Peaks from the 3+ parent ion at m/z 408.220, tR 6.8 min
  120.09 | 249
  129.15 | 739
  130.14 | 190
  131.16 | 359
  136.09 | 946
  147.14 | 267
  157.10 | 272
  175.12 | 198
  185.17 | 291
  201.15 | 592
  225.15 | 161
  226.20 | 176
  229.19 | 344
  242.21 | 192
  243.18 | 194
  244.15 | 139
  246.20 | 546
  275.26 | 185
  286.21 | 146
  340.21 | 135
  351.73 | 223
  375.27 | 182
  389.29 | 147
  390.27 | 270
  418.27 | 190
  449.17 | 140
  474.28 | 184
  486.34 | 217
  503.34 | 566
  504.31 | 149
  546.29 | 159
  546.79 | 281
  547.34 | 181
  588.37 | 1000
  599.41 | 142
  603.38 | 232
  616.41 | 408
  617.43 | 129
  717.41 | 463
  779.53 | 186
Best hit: LQSDYLNNKK
Certainty: 0.99
Also possible: -
Matched intensity: 42%
Cleavages seen: 7 of 9
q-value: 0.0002
Source protein: Probable deoxyhypusine synthase 2 (Nmar_0928, A9A2B3)
Taxon: Nitrosopumilus maritimus
Neutral mass: 1221.638 Da
Stretches of unproven order: L1-Q2, S3-D4
Ions assigned:
  120.09 | 249 [none]
  129.15 | 739 [y1-H2O]
  130.14 | 190 [none]
  131.16 | 359 [none]
  136.09 | 946 [imm(Y)]
  147.14 | 267 [y1]
  157.10 | 272 [none]
  175.12 | 198 [none]
  185.17 | 291 [none]
  201.15 | 592 [none]
  225.15 | 161 [b2-NH3]
  226.20 | 176 [none]
  229.19 | 344 [none]
  242.21 | 192 [b2]
  243.18 | 194 [none]
  244.15 | 139 [none]
  246.20 | 546 [none]
  275.26 | 185 [y2]
  286.21 | 146 [none]
  340.21 | 135 [none]
  351.73 | 223 [b6-H2O^2]
  375.27 | 182 [none]
  389.29 | 147 [y3]
  390.27 | 270 [y6^2]
  418.27 | 190 [none]
  449.17 | 140 [none]
  474.28 | 184 [none]
  486.34 | 217 [y4-NH3]
  503.34 | 566 [y4]
  504.31 | 149 [y4 iso1]
  546.29 | 159 [none]
  546.79 | 281 [none]
  547.34 | 181 [none]
  588.37 | 1000 [none]
  599.41 | 142 [y5-NH3]
  603.38 | 232 [none]
  616.41 | 408 [y5]
  617.43 | 129 [y5 iso1]
  717.41 | 463 [none]
  779.53 | 186 [y6]

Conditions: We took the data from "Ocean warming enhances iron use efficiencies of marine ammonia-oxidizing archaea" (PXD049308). Species of origin: Nitrosopumilus maritimus SCM1. The sample: strain: SCM1; material: whole cells; medium: trace metal clean medium with 1 mM ammonia. Proteolytic enzyme: trypsin. The mass spectrometer used for acquisition was Orbitrap Fusion. Fragments were measured at unit resolution, so match them within 0.5 m/z.